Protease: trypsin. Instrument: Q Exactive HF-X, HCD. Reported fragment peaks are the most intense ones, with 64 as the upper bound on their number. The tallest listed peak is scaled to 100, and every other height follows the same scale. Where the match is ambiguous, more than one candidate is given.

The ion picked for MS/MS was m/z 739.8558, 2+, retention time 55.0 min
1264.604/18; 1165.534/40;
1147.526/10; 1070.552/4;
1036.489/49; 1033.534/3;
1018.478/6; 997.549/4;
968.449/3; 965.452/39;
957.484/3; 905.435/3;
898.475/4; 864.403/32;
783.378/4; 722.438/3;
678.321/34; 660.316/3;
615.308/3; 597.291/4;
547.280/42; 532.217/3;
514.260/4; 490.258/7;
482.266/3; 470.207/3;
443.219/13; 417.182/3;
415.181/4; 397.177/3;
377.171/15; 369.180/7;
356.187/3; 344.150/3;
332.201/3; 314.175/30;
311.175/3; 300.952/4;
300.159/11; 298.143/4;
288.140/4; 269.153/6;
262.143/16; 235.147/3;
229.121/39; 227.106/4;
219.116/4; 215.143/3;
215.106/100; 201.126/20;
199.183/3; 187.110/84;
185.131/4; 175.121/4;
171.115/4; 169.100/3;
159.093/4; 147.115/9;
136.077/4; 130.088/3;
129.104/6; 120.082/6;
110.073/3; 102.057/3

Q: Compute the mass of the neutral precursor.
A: The calculation (m/z − 1.00728) × 2 returns 1477.697 Da.

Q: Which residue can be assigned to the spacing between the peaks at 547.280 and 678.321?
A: The distance between the peaks is 131.041, which fits the residue mass of methionine (M), 131.040.

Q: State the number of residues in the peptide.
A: A total of 13 residues.

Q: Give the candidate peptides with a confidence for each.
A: DVVEATWMGLDDK (0.99)

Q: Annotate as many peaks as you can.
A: b2+ = 215.106; a2+ = 187.110; y9+ = 1036.489; y5+ = 547.280; y10+ = 1165.534; int VE = 229.121; y8+ = 965.452; y6+ = 678.321; y7+ = 864.403; b3+ = 314.175; int VE-CO = 201.126; y11+ = 1264.604; y2+ = 262.143; y3+ = 377.171; b4+ = 443.219; int VEA = 300.159; y10-H2O+ = 1147.526; y1+ = 147.115; y4+ = 490.258; y1-H2O+ = 129.104; y9-H2O+ = 1018.478; b5+ = 514.260; b7-H2O+ = 783.378; int GL = 171.115; b6-H2O+ = 597.291; immonium W = 159.093; int TW = 288.140; y1-NH3+ = 130.088; b6+ = 615.308; int LDD = 344.150; y6-H2O+ = 660.316; immonium E = 102.057

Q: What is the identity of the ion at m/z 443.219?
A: The peak at m/z 443.219 belongs to b4+, i.e. the first 4 residues (DVVE), charge 1+.

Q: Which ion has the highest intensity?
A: At m/z 215.106 the ion is b2+, which denotes the first 2 residues (DV), charge 1+.

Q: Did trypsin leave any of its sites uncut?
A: No missed cleavages.

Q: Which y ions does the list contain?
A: y1, y2, y3, y4, y5, y6, y7, y8, y9, y10 and y11.